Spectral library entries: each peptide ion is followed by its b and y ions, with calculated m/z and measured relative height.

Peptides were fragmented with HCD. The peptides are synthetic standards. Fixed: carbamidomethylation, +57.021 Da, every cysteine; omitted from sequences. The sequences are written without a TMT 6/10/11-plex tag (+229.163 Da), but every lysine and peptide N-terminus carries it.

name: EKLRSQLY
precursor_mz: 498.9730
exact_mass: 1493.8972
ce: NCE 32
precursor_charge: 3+
MZ: [182.0812,295.1652,358.7390,359.2128,415.2810,536.8476,568.8531,600.8769,657.4189,779.4410]
relInt: [72,19,19,8,36,100,31,47,33,11]
annotation: ["y1","y2","b2^2","b1","b3^2","b5^2","y7^2","b6^2","b7^2","y6"]

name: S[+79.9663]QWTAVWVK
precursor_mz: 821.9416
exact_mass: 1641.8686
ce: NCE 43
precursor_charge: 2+
MZ: [376.2757,397.1686,475.3441,525.2272,661.4235,711.3065,760.4919,831.5290,932.5767,982.4597,1118.6560]
relInt: [100,15,50,3,50,2,14,11,7,2,2]
annotation: ["y1","b1","y2","b2","y3","b3","y4","y5","y6","b6","y7"]

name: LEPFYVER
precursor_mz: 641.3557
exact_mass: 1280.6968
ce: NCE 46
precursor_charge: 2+
MZ: [175.1190,304.1616,343.2543,403.2299,472.2969,566.2933,569.3496,713.3617,716.4180,810.4145,879.4814,939.4570]
relInt: [98,11,53,6,100,7,31,4,38,26,5,2]
annotation: ["y1","y2","b1","y3","b2","y4","b3","y5","b4","y6","b5","y7"]

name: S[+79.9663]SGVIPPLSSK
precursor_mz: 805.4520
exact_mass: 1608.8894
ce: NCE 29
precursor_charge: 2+
MZ: [376.2757,397.1686,429.2683,463.3078,484.2006,541.2220,550.3398,640.2905,663.4238,753.3745,760.4766,850.4273,857.5294,970.6135,1069.6819,1126.7034,1213.7354]
relInt: [9,9,5,5,1,3,7,19,2,62,9,1,100,11,1,3,4]
annotation: ["y1","b1","y6^2","y2","b2","b3","y3","b4","y4","b5","y5","b6","y6","y7","y8","y9","y10"]

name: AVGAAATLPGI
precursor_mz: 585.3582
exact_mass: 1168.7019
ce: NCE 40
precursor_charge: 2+
MZ: [132.1019,189.1234,286.1761,301.2073,399.2602,400.2757,457.2972,528.3343,599.3714,670.4086,771.4562,884.5403]
relInt: [2,9,100,21,2,20,16,48,60,58,45,3]
annotation: ["y1","y2","y3","b1","y4","b2","b3","b4","b5","b6","b7","b8"]

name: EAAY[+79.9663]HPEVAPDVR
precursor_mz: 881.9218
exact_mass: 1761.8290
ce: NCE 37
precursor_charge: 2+
MZ: [175.1190,274.1874,359.2128,430.2499,486.2671,501.2870,554.2391,557.3042,603.7733,639.2919,656.3726,744.3167,745.3317,785.4152,881.3756,1019.5269,1107.4709,1206.5394,1262.5565,1277.5765,1333.5936,1404.6307,1489.6562]
relInt: [15,100,18,14,11,15,7,10,4,4,9,18,6,2,20,7,5,4,1,4,3,3,8]
annotation: ["y1","y2","b1","b2","y4","b3","b7^2","y5","b8^2","b9^2","y6","b4","b11^2","y7","b5","y9","b7","b8","y10","b9","y11","y12","b11"]

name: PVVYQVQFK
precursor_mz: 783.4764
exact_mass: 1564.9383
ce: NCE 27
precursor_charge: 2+
MZ: [376.2757,426.2914,523.3442,525.3598,651.4027,688.4232,750.4711,816.4817,878.5297,915.5501,1041.5930,1043.6086,1140.6615,1190.6771,1239.7299]
relInt: [54,77,40,100,46,46,33,45,37,31,60,28,30,12,6]
annotation: ["y1","b2","y2","b3","y3","b4","y4","b5","y5","b6","y6","b7","y7","b8","y8"]

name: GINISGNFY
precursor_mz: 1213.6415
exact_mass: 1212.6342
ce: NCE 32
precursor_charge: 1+
MZ: [287.1917,329.1496,400.2757,514.3187,627.4027,714.4348,771.4562,885.4991,1032.5675]
relInt: [21,2,31,100,56,45,21,65,28]
annotation: ["b1","y2","b2","b3","b4","b5","b6","b7","b8"]

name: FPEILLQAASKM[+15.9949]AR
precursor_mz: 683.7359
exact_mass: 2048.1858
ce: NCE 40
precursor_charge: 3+
MZ: [175.1190,246.1561,377.2386,454.7629,474.2914,490.2814,554.3107,603.3340,610.8528,667.3948,716.4180,723.9368,788.4581,829.0081,829.5021,836.9845,837.4814,908.5185,942.5862,979.5556,1070.6448,1107.6141,1141.6819,1212.7190,1220.6982,1299.7510,1333.7823,1672.9618]
relInt: [26,15,100,1,3,1,2,68,2,2,85,2,1,5,74,13,11,3,25,4,9,4,6,5,3,3,2,5]
annotation: ["y1","y2","b1","y6^2","b2","y7^2","y8^2","b3","y9^2","y10^2","b4","y11^2","y12^2","b11^2","b5","y13^2","y5","y6","b6","y7","b7","y8","b8","b9","y9","b10","y10","y13"]

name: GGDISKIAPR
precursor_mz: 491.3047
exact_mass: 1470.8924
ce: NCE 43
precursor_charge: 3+
MZ: [175.1190,272.1717,287.1917,343.2088,344.2131,407.2790,450.7950,456.2929,459.2401,507.3371,508.8107,564.8505,565.3527,572.3242,593.3613,600.8713,900.5828]
relInt: [36,28,4,15,7,1,6,13,90,43,100,8,30,15,3,14,4]
annotation: ["y1","y2","b1","y3","b2","y5^2","y6^2","y4","b3","y7^2","b6^2","y8^2","b7^2","b4","y9^2","b8^2","y6"]

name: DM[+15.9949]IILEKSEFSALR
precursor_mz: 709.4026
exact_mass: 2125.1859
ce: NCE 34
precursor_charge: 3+
MZ: [175.1190,288.2030,345.1971,359.2401,446.2722,492.2325,583.8402,593.3406,605.3166,648.3615,659.3962,702.9123,704.9035,718.4007,722.3832,761.4456,767.4336,817.9875,831.4847,840.9678,884.4838,891.5052,920.0023,960.5273,976.5444]
relInt: [100,6,43,4,6,9,49,27,12,17,19,6,26,15,7,27,26,18,10,6,15,7,22,8,19]
annotation: ["y1","y2","b1","y3","y4","b2","y8^2","y5","b3","y9^2","b7^2","b8^2","y10^2","b4","y6","y11^2","b9^2","y12^2","b5","b10^2","b11^2","y13^2","b12^2","b6","b13^2"]

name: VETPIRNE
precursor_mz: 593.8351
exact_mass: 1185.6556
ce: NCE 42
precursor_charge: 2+
MZ: [148.0604,262.1034,329.2386,418.2045,458.2812,463.2870,520.3085,559.3289,628.3413,656.3817,729.3890,769.4657,858.4316]
relInt: [3,6,22,8,45,12,5,100,20,4,34,20,19]
annotation: ["y1","y2","b1","y3","b2","b6^2","b7^2","b3","y5","b4","y6","b5","y7"]

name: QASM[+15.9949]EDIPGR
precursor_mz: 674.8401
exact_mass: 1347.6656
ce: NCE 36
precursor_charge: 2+
MZ: [175.1190,232.1404,329.1932,358.2288,429.2659,442.2773,516.2979,557.3042,663.3333,686.3468,792.3759,907.4029,920.4142,991.4513,1020.4869,1174.5612]
relInt: [10,1,22,20,9,100,6,7,1,3,2,23,2,4,6,1]
annotation: ["y1","y2","y3","b1","b2","y4","b3","y5","b4","y6","b5","b6","y8","y9","b7","b9"]

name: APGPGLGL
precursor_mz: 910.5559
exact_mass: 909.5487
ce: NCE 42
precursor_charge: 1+
MZ: [132.1019,189.1234,301.2073,302.2074,359.2289,398.2601,455.2816,456.2816,513.3031,609.3558,610.3559,722.4398]
relInt: [3,16,100,8,3,12,18,27,6,6,7,1]
annotation: ["y1","y2","b1","y3","y4","b2","b3","y5","y6","b5","y7","b6"]